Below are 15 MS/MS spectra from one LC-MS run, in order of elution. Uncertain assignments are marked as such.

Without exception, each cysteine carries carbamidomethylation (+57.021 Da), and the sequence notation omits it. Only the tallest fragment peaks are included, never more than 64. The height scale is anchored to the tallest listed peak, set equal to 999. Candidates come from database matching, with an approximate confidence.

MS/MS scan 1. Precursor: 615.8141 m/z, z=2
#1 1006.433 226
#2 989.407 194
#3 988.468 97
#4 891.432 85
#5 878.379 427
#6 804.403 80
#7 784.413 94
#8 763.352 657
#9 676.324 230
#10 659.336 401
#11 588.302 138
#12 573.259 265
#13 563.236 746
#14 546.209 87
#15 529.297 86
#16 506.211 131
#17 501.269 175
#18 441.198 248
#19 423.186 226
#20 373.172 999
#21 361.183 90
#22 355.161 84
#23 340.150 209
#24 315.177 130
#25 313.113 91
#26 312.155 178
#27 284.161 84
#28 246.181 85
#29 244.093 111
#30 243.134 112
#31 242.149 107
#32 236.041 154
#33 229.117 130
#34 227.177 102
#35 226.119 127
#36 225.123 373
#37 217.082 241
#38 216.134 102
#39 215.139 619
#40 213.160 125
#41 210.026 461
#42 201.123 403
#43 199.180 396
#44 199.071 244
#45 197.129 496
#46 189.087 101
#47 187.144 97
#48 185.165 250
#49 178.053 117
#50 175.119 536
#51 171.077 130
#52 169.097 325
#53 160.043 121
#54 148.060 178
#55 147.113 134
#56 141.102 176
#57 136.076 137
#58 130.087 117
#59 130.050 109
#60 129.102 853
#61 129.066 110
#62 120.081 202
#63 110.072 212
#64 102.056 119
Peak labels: {"y1": 148.060, "y4": 373.172, "y5": 501.269, "y6": 588.302, "y7": 659.336, "b2": 243.134, "y1-H2O": 130.050, "y4-H2O": 355.161, "b2-H2O": 225.123, "b3-H2O": 340.150, "b4-H2O": 441.198, "a1": 102.056, "a2": 215.139, "PAG internal": 226.119}
Rank 1: ELDTIASKPAGE
Certainty: confident

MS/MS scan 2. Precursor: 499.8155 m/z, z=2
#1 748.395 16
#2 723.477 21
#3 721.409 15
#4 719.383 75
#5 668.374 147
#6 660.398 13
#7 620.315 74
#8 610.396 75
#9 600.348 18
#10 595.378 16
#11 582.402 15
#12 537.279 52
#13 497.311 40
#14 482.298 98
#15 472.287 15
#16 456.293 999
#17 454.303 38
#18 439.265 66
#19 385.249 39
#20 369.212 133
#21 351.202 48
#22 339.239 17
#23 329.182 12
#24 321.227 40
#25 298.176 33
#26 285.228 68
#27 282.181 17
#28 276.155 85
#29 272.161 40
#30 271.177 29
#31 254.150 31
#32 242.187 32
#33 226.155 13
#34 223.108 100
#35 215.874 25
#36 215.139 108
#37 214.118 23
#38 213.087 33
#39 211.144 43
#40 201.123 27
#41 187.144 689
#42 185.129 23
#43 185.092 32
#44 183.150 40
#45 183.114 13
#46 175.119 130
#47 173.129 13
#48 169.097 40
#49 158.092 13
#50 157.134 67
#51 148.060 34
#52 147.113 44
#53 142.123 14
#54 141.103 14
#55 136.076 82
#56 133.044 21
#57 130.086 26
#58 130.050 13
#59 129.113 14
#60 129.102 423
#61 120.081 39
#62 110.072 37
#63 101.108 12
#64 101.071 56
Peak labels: no ion series assigned
Rank 1: no confident match

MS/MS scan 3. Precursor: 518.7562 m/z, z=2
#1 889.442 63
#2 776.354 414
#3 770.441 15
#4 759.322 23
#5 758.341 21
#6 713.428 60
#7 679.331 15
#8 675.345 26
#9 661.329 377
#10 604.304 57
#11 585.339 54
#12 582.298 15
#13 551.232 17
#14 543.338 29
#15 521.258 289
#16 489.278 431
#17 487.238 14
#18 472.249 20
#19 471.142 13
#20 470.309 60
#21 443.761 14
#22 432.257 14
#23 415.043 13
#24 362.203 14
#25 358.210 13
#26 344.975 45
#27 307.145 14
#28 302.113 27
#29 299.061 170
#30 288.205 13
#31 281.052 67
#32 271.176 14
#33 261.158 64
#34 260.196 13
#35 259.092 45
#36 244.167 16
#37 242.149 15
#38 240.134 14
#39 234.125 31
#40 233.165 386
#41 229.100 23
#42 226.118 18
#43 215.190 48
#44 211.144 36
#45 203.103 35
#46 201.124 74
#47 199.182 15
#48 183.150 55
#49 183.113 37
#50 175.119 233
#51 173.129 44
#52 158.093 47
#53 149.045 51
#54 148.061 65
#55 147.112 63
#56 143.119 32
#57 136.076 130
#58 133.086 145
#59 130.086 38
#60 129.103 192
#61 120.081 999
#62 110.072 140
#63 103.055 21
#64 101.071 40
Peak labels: {"y1": 175.119, "y2": 288.205, "y4": 432.257, "y5": 489.278, "y6": 604.304, "y7": 661.329, "y8": 776.354, "y9": 889.442, "b2": 261.158, "y1-NH3": 158.093, "y2-NH3": 271.176, "y3-NH3": 358.210, "y5-NH3": 472.249, "y8-H2O": 758.341, "y8-NH3": 759.322, "a2": 233.165, "SL-CO internal": 173.129, "SL-H2O internal": 183.113, "SL internal": 201.124, "immonium F": 120.081}
Rank 1: FLDGDGGSLR
Certainty: confident

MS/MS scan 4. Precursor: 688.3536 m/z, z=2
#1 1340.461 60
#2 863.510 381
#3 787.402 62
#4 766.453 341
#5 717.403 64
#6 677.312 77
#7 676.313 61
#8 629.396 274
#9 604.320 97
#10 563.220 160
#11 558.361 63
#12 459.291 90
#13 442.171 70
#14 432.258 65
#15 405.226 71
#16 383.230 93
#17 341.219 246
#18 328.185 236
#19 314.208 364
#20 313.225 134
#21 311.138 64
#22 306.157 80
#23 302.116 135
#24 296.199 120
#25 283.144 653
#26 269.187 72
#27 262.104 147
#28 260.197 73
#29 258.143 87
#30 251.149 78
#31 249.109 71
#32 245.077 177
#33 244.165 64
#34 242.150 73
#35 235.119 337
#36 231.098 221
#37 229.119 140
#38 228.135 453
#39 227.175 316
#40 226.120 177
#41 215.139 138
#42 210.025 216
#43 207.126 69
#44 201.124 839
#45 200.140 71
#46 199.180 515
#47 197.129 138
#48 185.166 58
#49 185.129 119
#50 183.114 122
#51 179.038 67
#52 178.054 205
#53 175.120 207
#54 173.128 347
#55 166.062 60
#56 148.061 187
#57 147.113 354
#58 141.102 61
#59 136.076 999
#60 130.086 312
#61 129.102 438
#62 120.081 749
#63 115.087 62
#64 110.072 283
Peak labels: {"y1": 147.113, "y2": 260.197, "y5": 459.291, "y6": 558.361, "y7": 629.396, "y8": 766.453, "y9": 863.510, "y9 2+": 432.258, "b2": 311.138, "y1-H2O": 129.102, "y1-NH3": 130.086, "y3-H2O": 313.225, "y3-NH3": 314.208, "a2": 283.144, "VAG internal": 228.135, "AVA internal": 242.150, "PHA internal": 306.157, "PHAV internal": 405.226, "immonium H": 110.072, "immonium F": 120.081, "immonium Y": 136.076}
Rank 1: FYSDPHAVAGALK
Certainty: confident

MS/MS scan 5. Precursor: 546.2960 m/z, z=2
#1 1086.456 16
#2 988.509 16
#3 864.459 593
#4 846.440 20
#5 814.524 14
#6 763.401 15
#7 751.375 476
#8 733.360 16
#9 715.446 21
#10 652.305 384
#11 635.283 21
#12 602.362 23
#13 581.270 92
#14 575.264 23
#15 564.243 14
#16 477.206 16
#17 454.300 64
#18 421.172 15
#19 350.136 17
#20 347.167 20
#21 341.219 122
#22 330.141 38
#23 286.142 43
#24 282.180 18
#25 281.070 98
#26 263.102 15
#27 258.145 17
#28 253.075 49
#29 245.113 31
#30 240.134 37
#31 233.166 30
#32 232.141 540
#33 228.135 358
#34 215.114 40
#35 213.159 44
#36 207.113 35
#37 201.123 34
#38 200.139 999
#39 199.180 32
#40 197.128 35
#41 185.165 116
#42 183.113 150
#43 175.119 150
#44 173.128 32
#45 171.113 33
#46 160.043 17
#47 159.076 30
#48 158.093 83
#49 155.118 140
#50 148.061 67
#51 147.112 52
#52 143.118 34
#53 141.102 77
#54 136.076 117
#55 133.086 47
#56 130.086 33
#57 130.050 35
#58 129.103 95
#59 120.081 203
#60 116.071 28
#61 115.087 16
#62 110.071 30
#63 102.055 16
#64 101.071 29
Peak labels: {"y1": 175.119, "y2": 232.141, "y3": 347.167, "y5": 581.270, "y6": 652.305, "y7": 751.375, "y8": 864.459, "b2": 228.135, "b3": 341.219, "y1-NH3": 158.093, "y2-NH3": 215.114, "y3-NH3": 330.141, "y4-NH3": 477.206, "y5-NH3": 564.243, "y6-NH3": 635.283, "y7-H2O": 733.360, "a2": 200.139, "VA-CO internal": 143.118, "AS internal": 159.076, "VA internal": 171.113, "IV-CO internal": 185.165, "IV internal": 213.159, "VAS-H2O internal": 240.134, "VAS internal": 258.145, "FD internal": 263.102, "SFD internal": 350.136, "ASFD internal": 421.172, "immonium F": 120.081}
Rank 1: NIIVASFDGR
Certainty: confident

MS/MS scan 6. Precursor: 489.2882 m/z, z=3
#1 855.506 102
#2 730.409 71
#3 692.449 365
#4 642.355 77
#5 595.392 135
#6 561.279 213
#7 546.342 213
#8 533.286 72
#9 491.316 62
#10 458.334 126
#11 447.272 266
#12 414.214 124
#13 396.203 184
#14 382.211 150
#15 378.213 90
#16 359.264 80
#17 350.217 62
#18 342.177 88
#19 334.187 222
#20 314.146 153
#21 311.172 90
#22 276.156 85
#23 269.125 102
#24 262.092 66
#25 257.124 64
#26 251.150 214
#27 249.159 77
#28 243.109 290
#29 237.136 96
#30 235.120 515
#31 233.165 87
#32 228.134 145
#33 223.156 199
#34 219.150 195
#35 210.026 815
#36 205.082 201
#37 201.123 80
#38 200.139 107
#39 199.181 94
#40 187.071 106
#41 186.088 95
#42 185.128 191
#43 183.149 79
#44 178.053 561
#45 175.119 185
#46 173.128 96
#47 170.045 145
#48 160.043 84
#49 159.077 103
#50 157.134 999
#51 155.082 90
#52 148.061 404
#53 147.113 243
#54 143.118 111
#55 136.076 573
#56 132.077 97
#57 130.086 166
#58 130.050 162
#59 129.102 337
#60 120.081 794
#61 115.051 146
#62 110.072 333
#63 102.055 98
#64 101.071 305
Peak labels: {"y1": 147.113, "y3": 359.264, "y4": 458.334, "y5": 595.392, "y6": 692.449, "y7": 855.506, "b2": 185.128, "y1-H2O": 129.102, "y1-NH3": 130.086, "a2": 157.134, "LGG internal": 228.134, "GGQ internal": 243.109, "GQA internal": 257.124, "GGQA internal": 314.146, "PHV internal": 334.187, "HVL internal": 350.217, "PHVL internal": 447.272, "PHVLV internal": 546.342, "immonium Q": 101.071, "immonium H": 110.072, "immonium Y": 136.076}
Rank 1: ALGGQALYPHVLVK
Certainty: probable

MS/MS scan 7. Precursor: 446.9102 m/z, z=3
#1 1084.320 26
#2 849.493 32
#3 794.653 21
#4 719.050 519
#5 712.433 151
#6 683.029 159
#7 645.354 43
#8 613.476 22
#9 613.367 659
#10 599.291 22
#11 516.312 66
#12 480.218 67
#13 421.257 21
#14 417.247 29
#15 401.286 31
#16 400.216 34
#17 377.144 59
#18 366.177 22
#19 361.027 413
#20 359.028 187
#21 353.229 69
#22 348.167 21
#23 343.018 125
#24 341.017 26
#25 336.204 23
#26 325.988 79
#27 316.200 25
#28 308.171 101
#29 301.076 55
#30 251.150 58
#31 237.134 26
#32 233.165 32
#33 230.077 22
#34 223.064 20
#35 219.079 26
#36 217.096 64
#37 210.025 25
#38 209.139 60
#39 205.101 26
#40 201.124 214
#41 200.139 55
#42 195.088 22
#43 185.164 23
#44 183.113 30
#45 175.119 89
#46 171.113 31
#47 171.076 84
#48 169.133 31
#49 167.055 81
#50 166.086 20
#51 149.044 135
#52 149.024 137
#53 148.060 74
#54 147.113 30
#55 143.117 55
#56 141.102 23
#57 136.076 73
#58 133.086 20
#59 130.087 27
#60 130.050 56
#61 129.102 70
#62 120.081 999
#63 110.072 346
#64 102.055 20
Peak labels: {"y1": 148.060, "y3": 417.247, "y4": 516.312, "y5": 613.367, "y6": 712.433, "y7": 849.493, "b3": 377.144, "y1-H2O": 130.050, "y3-NH3": 400.216, "HV-CO internal": 209.139, "ND internal": 230.077, "HV internal": 237.134, "IH internal": 251.150, "PVR internal": 353.229, "DIH internal": 366.177, "NDIH internal": 480.218, "immonium E": 102.055, "immonium H": 110.072, "immonium F": 120.081}
Rank 1: FNDIHVPVRLE
Certainty: confident

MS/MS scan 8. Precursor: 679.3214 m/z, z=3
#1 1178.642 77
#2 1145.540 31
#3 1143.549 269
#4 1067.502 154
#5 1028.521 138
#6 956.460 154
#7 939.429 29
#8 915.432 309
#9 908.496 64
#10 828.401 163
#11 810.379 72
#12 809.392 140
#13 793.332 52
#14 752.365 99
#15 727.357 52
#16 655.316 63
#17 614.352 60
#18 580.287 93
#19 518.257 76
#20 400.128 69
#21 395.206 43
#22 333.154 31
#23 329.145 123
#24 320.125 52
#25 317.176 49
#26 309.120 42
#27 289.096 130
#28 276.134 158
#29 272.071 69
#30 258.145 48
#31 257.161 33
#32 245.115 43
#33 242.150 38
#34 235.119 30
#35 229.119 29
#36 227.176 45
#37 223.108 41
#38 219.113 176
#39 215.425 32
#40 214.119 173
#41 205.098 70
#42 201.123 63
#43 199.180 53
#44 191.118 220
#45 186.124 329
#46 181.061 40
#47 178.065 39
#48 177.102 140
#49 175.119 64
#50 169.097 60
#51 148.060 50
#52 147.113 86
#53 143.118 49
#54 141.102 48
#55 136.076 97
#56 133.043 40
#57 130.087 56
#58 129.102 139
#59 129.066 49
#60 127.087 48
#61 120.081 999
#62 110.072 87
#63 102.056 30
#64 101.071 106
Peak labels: {"y1": 147.113, "y4": 518.257, "y5": 655.316, "y6": 752.365, "y7": 809.392, "y8": 956.460, "b2": 219.113, "b3": 276.134, "y1-H2O": 129.102, "y1-NH3": 130.087, "y2-H2O": 257.161, "y2-NH3": 258.145, "y8-NH3": 939.429, "a2": 191.118, "GFQ internal": 333.154, "immonium Q": 101.071, "immonium E": 102.056, "immonium H": 110.072, "immonium F": 120.081, "immonium C(cam)": 133.043}
Rank 1: FAGFQCQIQFGPHNEQK
Certainty: confident

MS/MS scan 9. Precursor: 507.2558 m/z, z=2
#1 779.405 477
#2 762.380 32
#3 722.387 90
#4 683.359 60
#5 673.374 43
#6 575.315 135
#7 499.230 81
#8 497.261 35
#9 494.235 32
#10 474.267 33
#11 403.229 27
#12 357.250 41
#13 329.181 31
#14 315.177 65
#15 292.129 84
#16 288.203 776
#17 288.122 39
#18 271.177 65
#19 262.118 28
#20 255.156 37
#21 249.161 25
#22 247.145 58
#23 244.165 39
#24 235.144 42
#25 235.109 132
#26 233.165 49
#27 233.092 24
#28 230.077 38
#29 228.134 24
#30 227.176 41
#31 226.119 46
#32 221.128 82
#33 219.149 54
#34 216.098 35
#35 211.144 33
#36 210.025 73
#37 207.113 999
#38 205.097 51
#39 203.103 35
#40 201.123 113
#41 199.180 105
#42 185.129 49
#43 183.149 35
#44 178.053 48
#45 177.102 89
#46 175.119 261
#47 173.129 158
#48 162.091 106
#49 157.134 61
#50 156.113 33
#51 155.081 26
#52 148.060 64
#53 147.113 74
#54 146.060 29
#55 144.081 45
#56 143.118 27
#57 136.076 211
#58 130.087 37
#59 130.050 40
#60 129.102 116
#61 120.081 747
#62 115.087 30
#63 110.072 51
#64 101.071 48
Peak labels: {"y1": 175.119, "y2": 288.203, "y3": 403.229, "y4": 474.267, "y5": 575.315, "y6": 722.387, "y7": 779.405, "b2": 235.109, "b3": 292.129, "y2-NH3": 271.177, "y7-NH3": 762.380, "a2": 207.113, "FG-CO internal": 177.102, "FG internal": 205.097, "immonium F": 120.081}
Rank 1: SFGFTADLR
Certainty: confident

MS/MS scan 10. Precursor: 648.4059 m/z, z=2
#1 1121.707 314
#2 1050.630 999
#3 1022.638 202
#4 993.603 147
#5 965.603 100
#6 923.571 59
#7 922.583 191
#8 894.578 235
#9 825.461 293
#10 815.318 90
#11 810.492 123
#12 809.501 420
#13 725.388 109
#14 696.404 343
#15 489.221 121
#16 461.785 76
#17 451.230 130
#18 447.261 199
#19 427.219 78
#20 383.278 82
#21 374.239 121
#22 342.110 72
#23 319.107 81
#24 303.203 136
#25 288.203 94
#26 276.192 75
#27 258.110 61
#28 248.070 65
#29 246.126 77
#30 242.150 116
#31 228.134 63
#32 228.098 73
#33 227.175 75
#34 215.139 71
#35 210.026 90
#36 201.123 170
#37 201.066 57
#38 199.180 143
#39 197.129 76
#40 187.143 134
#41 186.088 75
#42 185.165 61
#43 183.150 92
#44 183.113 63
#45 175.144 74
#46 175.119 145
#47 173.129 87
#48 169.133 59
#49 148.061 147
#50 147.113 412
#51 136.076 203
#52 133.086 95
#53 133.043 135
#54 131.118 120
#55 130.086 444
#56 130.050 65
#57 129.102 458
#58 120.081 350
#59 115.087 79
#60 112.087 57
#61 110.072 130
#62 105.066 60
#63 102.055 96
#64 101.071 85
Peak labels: {"y1": 147.113, "y3": 303.203, "y4": 374.239, "b2": 227.175, "b3": 383.278, "b6": 696.404, "b8": 922.583, "b8 2+": 461.785, "b9": 993.603, "b10": 1050.630, "y1-H2O": 129.102, "y1-NH3": 130.086, "a2": 199.180, "a8": 894.578, "a10": 1022.638, "AGV internal": 228.134, "LAG internal": 242.150, "PSEL internal": 427.219, "immonium E": 102.055, "immonium R-NH3": 112.087}
Rank 1: ILRPSELLAGVK
Certainty: confident

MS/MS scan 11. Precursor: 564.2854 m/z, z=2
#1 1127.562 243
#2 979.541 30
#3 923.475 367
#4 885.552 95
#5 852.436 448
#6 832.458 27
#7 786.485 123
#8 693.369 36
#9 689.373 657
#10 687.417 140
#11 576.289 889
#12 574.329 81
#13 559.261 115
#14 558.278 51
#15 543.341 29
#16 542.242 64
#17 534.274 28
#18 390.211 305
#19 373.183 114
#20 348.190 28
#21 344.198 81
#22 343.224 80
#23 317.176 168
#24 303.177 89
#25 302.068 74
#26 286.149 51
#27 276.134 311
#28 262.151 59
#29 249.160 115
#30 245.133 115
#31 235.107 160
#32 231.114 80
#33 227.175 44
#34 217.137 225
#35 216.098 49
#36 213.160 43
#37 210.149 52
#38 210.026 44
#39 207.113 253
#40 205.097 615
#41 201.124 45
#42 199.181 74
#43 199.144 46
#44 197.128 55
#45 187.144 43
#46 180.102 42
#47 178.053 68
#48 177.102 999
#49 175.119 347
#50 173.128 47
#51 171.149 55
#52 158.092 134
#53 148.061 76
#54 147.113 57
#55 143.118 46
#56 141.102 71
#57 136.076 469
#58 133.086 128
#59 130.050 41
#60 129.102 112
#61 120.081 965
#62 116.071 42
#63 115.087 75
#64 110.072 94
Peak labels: {"y1": 175.119, "y3": 303.177, "y4": 390.211, "y5": 576.289, "y6": 689.373, "y7": 852.436, "y8": 923.475, "b2": 205.097, "b3": 276.134, "y1-NH3": 158.092, "y3-NH3": 286.149, "y4-NH3": 373.183, "y5-H2O": 558.278, "y5-NH3": 559.261, "b5-H2O": 534.274, "a2": 177.102, "p": 1127.562, "AY-CO internal": 207.113, "SGA internal": 216.098, "AY internal": 235.107, "AYL internal": 348.190, "immonium F": 120.081, "immonium Y": 136.076}
Rank 1: GFAYLWSGAR
Certainty: confident

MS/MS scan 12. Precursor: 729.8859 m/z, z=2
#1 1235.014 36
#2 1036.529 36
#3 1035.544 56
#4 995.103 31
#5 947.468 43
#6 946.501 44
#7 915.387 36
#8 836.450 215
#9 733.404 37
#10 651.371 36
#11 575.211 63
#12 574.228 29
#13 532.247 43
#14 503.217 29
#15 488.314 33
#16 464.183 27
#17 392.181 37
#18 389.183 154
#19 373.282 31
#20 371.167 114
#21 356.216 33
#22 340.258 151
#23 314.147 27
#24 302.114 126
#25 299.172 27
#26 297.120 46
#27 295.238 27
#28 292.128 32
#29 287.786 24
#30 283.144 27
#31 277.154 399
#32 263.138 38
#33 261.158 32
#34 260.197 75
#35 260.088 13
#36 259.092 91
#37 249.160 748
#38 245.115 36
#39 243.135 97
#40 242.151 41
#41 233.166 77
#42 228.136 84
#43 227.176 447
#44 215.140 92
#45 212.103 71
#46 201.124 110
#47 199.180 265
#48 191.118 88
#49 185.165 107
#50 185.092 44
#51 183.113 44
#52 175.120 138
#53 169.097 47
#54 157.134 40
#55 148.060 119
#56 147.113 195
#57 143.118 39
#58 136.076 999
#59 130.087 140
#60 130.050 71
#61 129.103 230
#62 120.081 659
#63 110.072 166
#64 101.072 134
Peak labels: {"y1": 147.113, "y2": 260.197, "y3": 373.282, "y5": 651.371, "y7": 836.450, "y9": 1035.544, "b2": 277.154, "y1-H2O": 129.103, "y1-NH3": 130.087, "y8-H2O": 946.501, "a2": 249.160, "LI-CO internal": 199.180, "LI internal": 227.176, "LF-CO internal": 233.166, "LF internal": 261.158, "QY internal": 292.128, "QGQ internal": 314.147, "YDL internal": 392.181, "immonium Q": 101.072, "immonium F": 120.081, "immonium Y": 136.076}
Rank 1: YLFAQGQYDLIK
Certainty: confident

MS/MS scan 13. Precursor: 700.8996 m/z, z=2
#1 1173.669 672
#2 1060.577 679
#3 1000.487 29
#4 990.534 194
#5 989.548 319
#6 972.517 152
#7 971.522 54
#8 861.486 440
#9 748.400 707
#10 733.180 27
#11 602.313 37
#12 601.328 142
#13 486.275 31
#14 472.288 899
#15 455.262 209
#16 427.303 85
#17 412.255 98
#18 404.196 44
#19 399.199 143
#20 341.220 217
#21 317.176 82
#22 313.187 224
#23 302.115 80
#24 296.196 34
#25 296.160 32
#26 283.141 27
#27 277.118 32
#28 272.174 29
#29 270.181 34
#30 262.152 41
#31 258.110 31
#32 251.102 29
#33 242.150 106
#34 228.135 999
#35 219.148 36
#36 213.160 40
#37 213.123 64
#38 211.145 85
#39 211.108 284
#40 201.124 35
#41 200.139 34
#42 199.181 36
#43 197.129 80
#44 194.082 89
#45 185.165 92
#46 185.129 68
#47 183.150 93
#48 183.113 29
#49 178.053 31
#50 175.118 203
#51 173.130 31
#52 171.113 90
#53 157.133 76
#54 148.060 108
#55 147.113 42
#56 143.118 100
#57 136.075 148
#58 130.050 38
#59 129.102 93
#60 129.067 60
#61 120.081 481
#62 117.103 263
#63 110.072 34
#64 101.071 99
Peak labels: {"y1": 175.118, "y2": 262.152, "y4": 472.288, "y5": 601.328, "y6": 748.400, "y7": 861.486, "y8": 989.548, "y9": 1060.577, "y10": 1173.669, "b2": 228.135, "b3": 341.220, "b4": 412.255, "y4-NH3": 455.262, "y8-H2O": 971.522, "y8-NH3": 972.517, "y8-H2O 2+": 486.275, "b2-NH3": 211.108, "a2": 200.139, "LA-CO internal": 157.133, "LS-CO internal": 173.130, "LS-H2O internal": 183.113, "PL-CO internal": 183.150, "LA internal": 185.129, "LS internal": 201.124, "PL internal": 211.145, "QL internal": 242.150, "FE internal": 277.118, "QLA internal": 313.187, "immonium Q": 101.071, "immonium F": 120.081}
Rank 1: VQLAQIFEPLSR
Certainty: confident

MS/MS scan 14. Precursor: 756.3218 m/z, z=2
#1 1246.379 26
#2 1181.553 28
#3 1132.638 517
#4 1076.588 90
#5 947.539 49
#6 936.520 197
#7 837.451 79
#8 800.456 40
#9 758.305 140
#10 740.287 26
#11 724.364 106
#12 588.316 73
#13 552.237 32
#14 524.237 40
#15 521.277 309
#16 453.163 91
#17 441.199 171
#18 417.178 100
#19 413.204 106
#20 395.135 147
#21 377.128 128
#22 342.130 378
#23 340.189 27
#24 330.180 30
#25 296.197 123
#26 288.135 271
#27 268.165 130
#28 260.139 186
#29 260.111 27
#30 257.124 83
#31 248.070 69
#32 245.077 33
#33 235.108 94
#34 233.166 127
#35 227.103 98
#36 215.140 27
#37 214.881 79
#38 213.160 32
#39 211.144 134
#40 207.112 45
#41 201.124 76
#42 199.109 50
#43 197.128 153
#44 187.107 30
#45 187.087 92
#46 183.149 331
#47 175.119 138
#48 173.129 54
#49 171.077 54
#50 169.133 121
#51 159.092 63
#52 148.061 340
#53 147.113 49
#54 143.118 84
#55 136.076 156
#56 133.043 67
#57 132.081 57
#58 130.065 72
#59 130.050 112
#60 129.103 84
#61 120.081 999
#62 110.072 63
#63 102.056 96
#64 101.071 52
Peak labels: {"y1": 148.061, "b2": 288.135, "b3": 417.178, "b6": 758.305, "y1-H2O": 130.050, "b6-H2O": 740.287, "a2": 260.139, "PED internal": 342.130, "PEDV internal": 441.199, "immonium E": 102.056, "immonium F": 120.081, "immonium C(cam)": 133.043, "immonium W": 159.092}
Rank 1: TWEPEDVCSFLE
Certainty: possible

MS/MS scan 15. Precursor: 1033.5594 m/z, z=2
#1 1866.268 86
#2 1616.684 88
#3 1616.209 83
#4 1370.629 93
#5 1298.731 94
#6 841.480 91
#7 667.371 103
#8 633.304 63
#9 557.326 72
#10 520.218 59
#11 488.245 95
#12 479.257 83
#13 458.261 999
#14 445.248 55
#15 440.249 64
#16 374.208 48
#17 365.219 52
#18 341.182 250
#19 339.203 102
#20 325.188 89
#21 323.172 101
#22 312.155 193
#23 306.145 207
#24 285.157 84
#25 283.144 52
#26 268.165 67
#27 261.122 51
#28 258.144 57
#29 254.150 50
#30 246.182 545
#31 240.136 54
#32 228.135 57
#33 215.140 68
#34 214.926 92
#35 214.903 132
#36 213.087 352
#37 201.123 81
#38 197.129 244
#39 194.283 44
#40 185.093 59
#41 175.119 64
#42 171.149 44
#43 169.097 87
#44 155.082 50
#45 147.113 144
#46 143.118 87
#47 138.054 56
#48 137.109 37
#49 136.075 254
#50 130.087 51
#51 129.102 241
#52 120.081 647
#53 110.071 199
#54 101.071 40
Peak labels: {"y1": 147.113, "y2": 246.182, "y4": 458.261, "y5": 557.326, "y8": 841.480, "y13": 1298.731, "b3": 306.145, "y1-H2O": 129.102, "y1-NH3": 130.087, "y4-H2O": 440.249, "PD-CO internal": 185.093, "VP internal": 197.129, "SI internal": 201.123, "PD internal": 213.087, "VQ internal": 228.135, "GLS-H2O internal": 240.136, "GLS internal": 258.144, "GVQ internal": 285.157, "VPD internal": 312.155, "QVP internal": 325.188, "immonium Q": 101.071, "immonium F": 120.081, "immonium Y": 136.075}
Rank 1: SAFYSIVGLSSLGVQVPDVK
Certainty: probable

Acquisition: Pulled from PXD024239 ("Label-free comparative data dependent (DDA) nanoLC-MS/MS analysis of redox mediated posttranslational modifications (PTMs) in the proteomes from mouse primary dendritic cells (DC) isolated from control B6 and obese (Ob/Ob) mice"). Species sampled: Mus musculus. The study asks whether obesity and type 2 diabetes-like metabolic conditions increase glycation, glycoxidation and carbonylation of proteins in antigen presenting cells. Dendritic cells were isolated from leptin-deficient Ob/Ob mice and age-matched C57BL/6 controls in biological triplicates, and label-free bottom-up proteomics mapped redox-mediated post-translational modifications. The sample was digested using trypsin. Instrument = Q Exactive HF.